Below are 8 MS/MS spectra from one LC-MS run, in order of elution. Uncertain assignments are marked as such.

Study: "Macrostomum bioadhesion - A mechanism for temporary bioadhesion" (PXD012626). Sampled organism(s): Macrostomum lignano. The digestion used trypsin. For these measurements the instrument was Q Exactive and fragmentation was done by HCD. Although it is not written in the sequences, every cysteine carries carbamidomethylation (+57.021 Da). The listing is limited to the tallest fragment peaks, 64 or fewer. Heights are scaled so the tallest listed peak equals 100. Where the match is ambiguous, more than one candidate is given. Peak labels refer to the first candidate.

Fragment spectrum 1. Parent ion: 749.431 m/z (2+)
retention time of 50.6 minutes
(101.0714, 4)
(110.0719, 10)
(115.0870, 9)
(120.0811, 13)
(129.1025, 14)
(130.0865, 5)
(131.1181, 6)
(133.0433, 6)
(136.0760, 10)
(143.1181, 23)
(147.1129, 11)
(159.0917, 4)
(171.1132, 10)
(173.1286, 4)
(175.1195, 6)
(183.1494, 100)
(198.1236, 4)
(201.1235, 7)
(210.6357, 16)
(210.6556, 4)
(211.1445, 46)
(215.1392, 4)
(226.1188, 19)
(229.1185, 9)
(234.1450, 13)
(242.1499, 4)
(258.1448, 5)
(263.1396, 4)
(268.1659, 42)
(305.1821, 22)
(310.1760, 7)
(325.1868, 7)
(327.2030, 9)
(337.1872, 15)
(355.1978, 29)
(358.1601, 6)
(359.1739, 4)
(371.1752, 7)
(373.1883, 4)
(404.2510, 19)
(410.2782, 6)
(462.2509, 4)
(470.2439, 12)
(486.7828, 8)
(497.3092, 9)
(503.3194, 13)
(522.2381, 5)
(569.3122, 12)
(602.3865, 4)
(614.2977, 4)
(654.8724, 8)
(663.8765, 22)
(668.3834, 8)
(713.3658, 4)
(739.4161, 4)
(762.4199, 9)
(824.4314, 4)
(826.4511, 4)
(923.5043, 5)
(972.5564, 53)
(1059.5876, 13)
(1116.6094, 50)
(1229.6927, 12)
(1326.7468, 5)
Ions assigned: 147.1129 [y1 +K], 234.1450 [y2 +S], 305.1821 [y3 +A], 404.2510 [y4 +V], 503.3194 [y5 +V], 602.3865 [y6 +V], 762.4199 [y7 +C], 972.5564 [y9 +PL], 486.7828 [y9²⁺], 1059.5876 [y10 +S], 1116.6094 [y11 +G], 1229.6927 [y12 +L], 1326.7468 [y13 +P], 663.8765 [y13²⁺], 171.1132 [b2 +GL], 268.1659 [b3 +P], 129.1025 [y1-H2O], 130.0865 [y1-NH3], 654.8724 [y13-H2O²⁺], 143.1181 [a2], 183.1494 [internal-LP-CO], 211.1445 [internal-LP], 258.1448 [internal-LGS], 355.1978 [internal-PLGS], 359.1739 [internal-CVV], 371.1752 [internal-PLC], 373.1883 [internal-LCV], 470.2439 [internal-PLCV], 569.3122 [internal-PLCVV], 668.3834 [internal-PLCVVV], 133.0433 [C(cam) immonium]
Assignment: GLPLGSPLCVVVASK at M+1 (secure)
Modifications: only the fixed ones | Intensity explained: 72%

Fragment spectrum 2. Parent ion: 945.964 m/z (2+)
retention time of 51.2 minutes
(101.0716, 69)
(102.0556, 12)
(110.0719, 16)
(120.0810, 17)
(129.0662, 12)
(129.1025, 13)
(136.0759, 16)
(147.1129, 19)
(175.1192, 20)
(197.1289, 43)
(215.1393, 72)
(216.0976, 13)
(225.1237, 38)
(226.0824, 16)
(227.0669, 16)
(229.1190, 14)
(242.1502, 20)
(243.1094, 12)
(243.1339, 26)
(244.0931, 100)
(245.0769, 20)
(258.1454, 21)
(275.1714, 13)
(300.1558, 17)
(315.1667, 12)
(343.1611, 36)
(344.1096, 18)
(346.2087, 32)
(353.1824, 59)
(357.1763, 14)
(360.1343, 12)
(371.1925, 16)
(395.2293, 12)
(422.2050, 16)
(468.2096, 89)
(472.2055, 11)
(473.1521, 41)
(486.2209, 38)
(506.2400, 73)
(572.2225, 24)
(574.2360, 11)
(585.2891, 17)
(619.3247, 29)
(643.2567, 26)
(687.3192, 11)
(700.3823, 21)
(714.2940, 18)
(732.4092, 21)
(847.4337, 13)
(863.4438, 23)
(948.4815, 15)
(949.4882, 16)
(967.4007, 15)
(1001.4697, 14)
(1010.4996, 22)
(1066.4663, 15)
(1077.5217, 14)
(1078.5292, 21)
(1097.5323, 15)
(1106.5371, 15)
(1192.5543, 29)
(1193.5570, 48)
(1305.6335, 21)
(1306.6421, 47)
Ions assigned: 147.1129 [y1 +K], 275.1714 [y2 +Q], 346.2087 [y3 +A], 506.2400 [y4 +C], 619.3247 [y5 +L], 732.4092 [y6 +L], 847.4337 [y7 +D], 948.4815 [y8 +T], 1077.5217 [y9 +E], 1192.5543 [y10 +D], 1305.6335 [y11 +L], 243.1339 [b2 +EI], 371.1925 [b3 +Q], 486.2209 [b4 +D], 585.2891 [b5 +V], 129.1025 [y1-H2O], 258.1454 [y2-NH3], 225.1237 [b2-H2O], 353.1824 [b3-H2O], 468.2096 [b4-H2O], 102.0556 [a1], 215.1393 [a2], 216.0976 [internal-QD-CO], 227.0669 [internal-DE-H2O], 229.1190 [internal-LD], 242.1502 [internal-IQ], 244.0931 [internal-QD], 245.0769 [internal-DE], 343.1611 [internal-QDV], 357.1763 [internal-IQD], 360.1343 [internal-CAQ], 101.0716 [Q immonium], 949.4882 [y8 iso1], 1078.5292 [y9 iso1], 1193.5570 [y10 iso1], 1306.6421 [y11 iso1]
Assignment: EIQDVLDETDLLCAQK at M+1 (secure)
Modifications: only the fixed ones | Intensity explained: 69%

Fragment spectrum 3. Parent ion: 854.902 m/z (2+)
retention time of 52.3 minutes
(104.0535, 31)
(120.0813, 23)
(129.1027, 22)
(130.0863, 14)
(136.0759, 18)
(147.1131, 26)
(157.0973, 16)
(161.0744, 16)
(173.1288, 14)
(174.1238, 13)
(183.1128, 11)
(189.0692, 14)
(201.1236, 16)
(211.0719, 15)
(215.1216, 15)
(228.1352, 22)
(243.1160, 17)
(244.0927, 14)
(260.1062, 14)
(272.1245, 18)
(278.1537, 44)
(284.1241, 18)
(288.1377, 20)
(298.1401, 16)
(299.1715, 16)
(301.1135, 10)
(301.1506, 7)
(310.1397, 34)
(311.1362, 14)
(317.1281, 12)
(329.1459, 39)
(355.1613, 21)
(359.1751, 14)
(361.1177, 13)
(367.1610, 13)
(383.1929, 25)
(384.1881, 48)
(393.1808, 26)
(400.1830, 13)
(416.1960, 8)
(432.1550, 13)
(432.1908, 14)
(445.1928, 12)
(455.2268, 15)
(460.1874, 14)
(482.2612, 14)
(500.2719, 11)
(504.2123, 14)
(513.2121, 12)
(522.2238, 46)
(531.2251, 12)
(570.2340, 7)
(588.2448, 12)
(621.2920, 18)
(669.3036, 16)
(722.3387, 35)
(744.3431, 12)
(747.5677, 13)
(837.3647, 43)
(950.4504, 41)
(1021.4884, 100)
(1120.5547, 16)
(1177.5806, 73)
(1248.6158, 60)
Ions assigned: 147.1131 [y1 +K], 278.1537 [y2 +M], 393.1808 [y3 +D], 522.2238 [y4 +E], 621.2920 [y5 +V], 722.3387 [y6 +T], 837.3647 [y7 +D], 950.4504 [y8 +I], 1021.4884 [y9 +A], 1120.5547 [y10 +V], 1177.5806 [y11 +G], 1248.6158 [y12 +A], 272.1245 [b3 +GDV], 329.1459 [b4 +G], 460.1874 [b5 +M], 531.2251 [b6 +A], 588.2448 [b7 +G], 129.1027 [y1-H2O], 130.0863 [y1-NH3], 504.2123 [y4-H2O], 311.1362 [b4-H2O], 513.2121 [b6-H2O], 570.2340 [b7-H2O], 669.3036 [b8-H2O], 301.1506 [a4], 432.1908 [a5], 157.0973 [internal-VG], 161.0744 [internal-GM-CO], 173.1288 [internal-TV-CO], 183.1128 [internal-TV-H2O], 189.0692 [internal-GM], 201.1236 [internal-TV], 228.1352 [internal-AGV], 260.1062 [internal-GMA], 288.1377 [internal-VGM], 299.1715 [internal-AGVA], 317.1281 [internal-GMAG], 359.1751 [internal-VGMA], 445.1928 [internal-DTVE], 104.0535 [M immonium]
Assignment: GDVGMAGVAIDTVEDMK at M+1 (secure)
Modifications: none | Intensity explained: 70%

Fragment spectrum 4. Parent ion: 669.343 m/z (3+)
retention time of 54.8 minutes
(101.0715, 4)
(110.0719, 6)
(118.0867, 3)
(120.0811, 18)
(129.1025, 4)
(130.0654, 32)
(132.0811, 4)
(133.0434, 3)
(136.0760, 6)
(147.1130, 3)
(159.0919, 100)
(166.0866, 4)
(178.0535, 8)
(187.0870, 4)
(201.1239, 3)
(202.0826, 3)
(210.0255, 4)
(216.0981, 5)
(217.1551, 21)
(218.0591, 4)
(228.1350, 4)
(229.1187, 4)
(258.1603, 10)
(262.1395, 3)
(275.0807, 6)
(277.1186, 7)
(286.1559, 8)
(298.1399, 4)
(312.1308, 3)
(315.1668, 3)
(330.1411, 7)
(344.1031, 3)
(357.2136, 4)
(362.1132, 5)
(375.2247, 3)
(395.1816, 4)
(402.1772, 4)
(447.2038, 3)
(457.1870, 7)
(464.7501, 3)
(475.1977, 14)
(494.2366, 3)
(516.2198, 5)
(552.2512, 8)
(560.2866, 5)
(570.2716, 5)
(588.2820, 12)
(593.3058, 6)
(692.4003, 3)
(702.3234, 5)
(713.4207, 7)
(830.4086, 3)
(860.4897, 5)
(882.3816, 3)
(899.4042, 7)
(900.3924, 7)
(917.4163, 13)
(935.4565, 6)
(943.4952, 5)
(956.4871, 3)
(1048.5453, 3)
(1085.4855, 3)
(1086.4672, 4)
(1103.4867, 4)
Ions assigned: 147.1130 [y1 +K], 262.1395 [y2 +D], 375.2247 [y3 +L], 692.4003 [y6 +GFL], 593.3058 [y15³⁺], 228.1350 [b3 +LGG], 956.4871 [b9], 129.1025 [y1-H2O], 357.2136 [y3-H2O], 110.0719 [H immonium], 120.0811 [F immonium], 136.0760 [Y immonium]
Assignment: LGGLLHDSYLDEGFLLDK at M+1 (favoured)

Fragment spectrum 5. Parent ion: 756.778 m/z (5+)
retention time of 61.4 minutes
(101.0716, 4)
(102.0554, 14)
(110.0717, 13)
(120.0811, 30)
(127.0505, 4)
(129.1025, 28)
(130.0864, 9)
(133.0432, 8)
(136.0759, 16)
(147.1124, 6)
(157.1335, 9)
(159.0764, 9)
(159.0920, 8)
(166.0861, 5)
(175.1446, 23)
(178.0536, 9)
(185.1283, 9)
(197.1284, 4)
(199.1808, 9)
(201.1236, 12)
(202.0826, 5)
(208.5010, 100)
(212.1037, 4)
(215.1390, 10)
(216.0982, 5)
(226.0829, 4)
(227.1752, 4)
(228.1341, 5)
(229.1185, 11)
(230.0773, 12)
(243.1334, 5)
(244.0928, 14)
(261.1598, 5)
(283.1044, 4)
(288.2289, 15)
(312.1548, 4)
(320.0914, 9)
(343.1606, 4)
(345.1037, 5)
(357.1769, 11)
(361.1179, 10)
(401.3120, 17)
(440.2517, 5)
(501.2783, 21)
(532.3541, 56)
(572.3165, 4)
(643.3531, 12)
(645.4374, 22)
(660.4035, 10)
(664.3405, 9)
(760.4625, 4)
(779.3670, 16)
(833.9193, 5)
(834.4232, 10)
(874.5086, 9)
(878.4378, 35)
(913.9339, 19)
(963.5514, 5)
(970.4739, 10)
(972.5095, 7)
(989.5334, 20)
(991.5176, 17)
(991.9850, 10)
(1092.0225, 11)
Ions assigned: 147.1124 [y1 +K], 197.1284 [y5³⁺], 660.4035 [y6 +A], 833.9193 [y15²⁺], 913.9339 [y16²⁺ +C], 970.4739 [y17²⁺ +I], 320.0914 [b3 +GDM(ox)], 129.1025 [y1-H2O], 130.0864 [y1-NH3], 102.0554 [E immonium], 133.0432 [C(cam) immonium], 136.0759 [Y immonium], 834.4232 [y15²⁺ iso1]
Assignment: GDM(ox)SPELKPDVLALINEICAEYKDDDGIASNLKK at M+2 (uncertain)

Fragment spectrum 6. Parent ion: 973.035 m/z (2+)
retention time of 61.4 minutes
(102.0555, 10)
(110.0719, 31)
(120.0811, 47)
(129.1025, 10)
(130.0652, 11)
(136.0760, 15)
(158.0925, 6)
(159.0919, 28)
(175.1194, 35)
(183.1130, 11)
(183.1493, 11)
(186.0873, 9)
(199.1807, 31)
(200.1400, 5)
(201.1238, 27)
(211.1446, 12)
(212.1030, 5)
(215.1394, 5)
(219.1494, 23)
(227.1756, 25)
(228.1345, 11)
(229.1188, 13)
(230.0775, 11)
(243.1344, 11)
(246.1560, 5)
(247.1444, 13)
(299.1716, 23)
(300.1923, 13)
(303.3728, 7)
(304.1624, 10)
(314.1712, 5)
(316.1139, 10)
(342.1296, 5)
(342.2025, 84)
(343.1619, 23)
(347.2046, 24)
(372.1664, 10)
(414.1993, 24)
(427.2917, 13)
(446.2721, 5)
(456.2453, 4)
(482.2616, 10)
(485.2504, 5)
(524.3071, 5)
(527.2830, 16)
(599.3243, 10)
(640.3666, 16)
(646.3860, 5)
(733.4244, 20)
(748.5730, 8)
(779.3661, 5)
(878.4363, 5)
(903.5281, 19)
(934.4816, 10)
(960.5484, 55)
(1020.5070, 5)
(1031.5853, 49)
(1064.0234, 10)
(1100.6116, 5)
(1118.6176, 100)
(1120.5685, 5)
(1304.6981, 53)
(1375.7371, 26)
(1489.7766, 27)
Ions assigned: 175.1194 [y1 +R], 246.1560 [y2 +A], 347.2046 [y3 +T], 446.2721 [y4 +V], 646.3860 [y6 +SL], 733.4244 [y7 +S], 903.5281 [y9 +GL], 960.5484 [y10 +G], 1031.5853 [y11 +A], 1118.6176 [y12 +S], 1304.6981 [y13 +W], 1375.7371 [y14 +A], 1489.7766 [y15 +N], 227.1756 [b2 +LL], 342.2025 [b3 +D], 640.3666 [b6 +INA], 158.0925 [y1-NH3], 1100.6116 [y12-H2O], 199.1807 [a2], 183.1130 [internal-LS-H2O], 186.0873 [internal-NA], 200.1400 [internal-IN-CO], 201.1238 [internal-LS], 228.1345 [internal-IN], 229.1188 [internal-LD], 299.1716 [internal-INA], 300.1923 [internal-SLV], 343.1619 [internal-DIN], 372.1664 [internal-NAW], 414.1993 [internal-DINA], 456.2453 [internal-LDIN], 485.2504 [internal-INAW], 159.0919 [W immonium]
Assignment: LLDINAWSAGGLSSLVTAR at M+1 (secure)
Modifications: none | Intensity explained: 69%

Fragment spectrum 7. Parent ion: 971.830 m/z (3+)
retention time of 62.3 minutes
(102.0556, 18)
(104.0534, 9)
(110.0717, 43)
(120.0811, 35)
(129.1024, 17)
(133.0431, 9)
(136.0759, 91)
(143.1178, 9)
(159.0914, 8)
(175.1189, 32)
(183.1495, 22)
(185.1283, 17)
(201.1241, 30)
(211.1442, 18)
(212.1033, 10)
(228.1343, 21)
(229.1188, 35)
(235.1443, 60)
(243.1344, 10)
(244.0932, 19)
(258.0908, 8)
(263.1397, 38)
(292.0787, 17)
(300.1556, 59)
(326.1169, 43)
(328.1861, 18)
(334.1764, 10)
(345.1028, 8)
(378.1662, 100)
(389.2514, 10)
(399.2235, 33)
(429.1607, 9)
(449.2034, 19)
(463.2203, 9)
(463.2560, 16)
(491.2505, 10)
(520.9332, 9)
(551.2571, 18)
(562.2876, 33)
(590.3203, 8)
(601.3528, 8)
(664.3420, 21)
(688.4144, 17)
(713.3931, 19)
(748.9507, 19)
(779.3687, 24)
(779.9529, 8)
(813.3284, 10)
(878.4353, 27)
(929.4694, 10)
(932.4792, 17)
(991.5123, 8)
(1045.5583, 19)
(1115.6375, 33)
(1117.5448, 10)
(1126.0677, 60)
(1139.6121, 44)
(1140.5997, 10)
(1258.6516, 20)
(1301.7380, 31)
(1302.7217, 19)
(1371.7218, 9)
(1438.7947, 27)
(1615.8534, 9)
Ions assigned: 175.1189 [y1 +R], 389.2514 [y3 +LT], 688.4144 [y5 +WL], 1115.6375 [y9], 1301.7380 [y11 +SV], 1438.7947 [y12 +H], 1126.0677 [y19²⁺], 263.1397 [b2 +YV], 378.1662 [b3 +D], 491.2505 [b4 +I], 562.2876 [b5 +A], 1117.5448 [y19-NH3²⁺], 1258.6516 [y22-H2O²⁺], 235.1443 [a2], 463.2560 [a4], 185.1283 [internal-IA], 201.1241 [internal-DI-CO], 229.1188 [internal-DI], 258.0908 [internal-PC], 300.1556 [internal-DIA], 328.1861 [internal-VDI], 399.2235 [internal-VDIA], 110.0717 [H immonium], 133.0431 [C(cam) immonium], 136.0759 [Y immonium], 159.0914 [W immonium]
Assignment: YVDIAVPCNNNNVHSVGLAWWLLTR at M+2 (probable)
Modifications: only the fixed ones | Intensity explained: 58%

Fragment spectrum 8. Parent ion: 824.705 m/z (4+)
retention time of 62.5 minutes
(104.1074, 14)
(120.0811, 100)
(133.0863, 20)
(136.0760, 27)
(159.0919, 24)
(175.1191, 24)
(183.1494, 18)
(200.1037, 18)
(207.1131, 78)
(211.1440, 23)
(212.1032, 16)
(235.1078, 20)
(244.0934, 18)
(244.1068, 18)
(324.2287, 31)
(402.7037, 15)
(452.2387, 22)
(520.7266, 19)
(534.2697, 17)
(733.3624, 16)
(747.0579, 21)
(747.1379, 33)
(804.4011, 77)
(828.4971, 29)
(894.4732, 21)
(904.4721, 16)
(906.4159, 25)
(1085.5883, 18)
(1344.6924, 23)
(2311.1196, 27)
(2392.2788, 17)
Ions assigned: 175.1191 [y1 +R], 828.4971 [y7], 1085.5883 [y9 +QE], 1344.6924 [y11 +CV], 534.2697 [b5], 733.3624 [b7 +AQ], 804.4011 [b8 +A], 402.7037 [b8²⁺], 452.2387 [b9²⁺ +V], 200.1037 [internal-AGA], 244.0934 [internal-DAG], 324.2287 [internal-PLL]
Assignment: HGPELAQAVVDAGAVPLLVLCVQEPDLSLKR at M+1 (probable)
Modifications: only the fixed ones | Intensity explained: 36%